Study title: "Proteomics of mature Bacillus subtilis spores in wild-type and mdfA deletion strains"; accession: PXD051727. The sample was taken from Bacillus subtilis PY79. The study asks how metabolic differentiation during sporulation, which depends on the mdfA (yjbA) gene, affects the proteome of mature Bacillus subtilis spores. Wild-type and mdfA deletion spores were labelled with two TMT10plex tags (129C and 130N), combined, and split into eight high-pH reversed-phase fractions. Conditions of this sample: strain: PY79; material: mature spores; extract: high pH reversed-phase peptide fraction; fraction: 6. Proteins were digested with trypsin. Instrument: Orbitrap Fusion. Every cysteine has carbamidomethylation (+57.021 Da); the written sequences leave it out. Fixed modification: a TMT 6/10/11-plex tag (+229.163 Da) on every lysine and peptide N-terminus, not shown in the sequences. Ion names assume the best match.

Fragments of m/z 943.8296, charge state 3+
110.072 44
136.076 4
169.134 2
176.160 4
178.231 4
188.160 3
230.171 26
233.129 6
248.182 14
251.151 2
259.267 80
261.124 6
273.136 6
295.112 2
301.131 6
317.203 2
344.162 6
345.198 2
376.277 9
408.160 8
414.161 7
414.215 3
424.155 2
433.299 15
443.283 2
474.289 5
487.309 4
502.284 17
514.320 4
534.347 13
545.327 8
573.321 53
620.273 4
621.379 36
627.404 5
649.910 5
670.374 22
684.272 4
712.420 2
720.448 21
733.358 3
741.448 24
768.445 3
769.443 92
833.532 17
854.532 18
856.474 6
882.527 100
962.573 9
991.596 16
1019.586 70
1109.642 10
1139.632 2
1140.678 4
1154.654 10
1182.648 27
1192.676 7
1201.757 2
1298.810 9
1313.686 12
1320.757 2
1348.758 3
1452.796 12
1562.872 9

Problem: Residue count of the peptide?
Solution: The peptide has 21 residues.

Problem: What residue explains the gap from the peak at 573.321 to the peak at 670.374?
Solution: The gap comes to 97.053. The residue that fits is proline (P), residue mass 97.053.

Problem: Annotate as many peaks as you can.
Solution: 882.527 is b7, 769.443 is b6, 1019.586 is b8, 573.321 is b4, 110.072 is immonium H, 621.379 is y4, 1182.648 is b9, 230.171 is tag ion, 741.448 is a6, 670.374 is b5, 720.448 is y5, 854.532 is a7, 833.532 is y6, 502.284 is b3, 991.596 is a8, 433.299 is y2, 534.347 is y3, 1452.796 is y11-CH4SO, 1313.686 is b10, 1154.654 is a9, 1109.642 is y8, 376.277 is y1, 962.573 is y7, 408.160 is PYM(ox) internal, 545.327 is a4, 1192.676 is y9-CH4SO, 301.131 is HY internal, 261.124 is PY internal, 233.129 is PY-CO internal, 273.136 is HY-CO internal, 474.289 is a3, 136.076 is immonium Y, 684.272 is PYM(ox)FE internal, 414.215 is IHY internal, 424.155 is M(ox)FE internal, 295.112 is YM internal, 251.151 is IH internal, 317.203 is b1

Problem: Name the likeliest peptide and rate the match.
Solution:
1. SGQAPVIHYMPYM(ox)FELVSTGK, 0.90
2. SGQAPVIHYM(ox)PYMFELVSTGK, 0.05
The site of the modification is ambiguous.

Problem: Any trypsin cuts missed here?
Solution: Missed cleavages: none.

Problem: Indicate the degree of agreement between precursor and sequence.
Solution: A theoretical m/z of 943.8288 puts the error at +0.8 ppm.

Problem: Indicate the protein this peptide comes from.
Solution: Uncharacterized zinc-type alcohol dehydrogenase-like protein AdhB (adhB, O06012), residues 321 to 341.

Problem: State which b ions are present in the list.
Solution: b1, b3, b4, b5, b6, b7, b8, b9 and b10.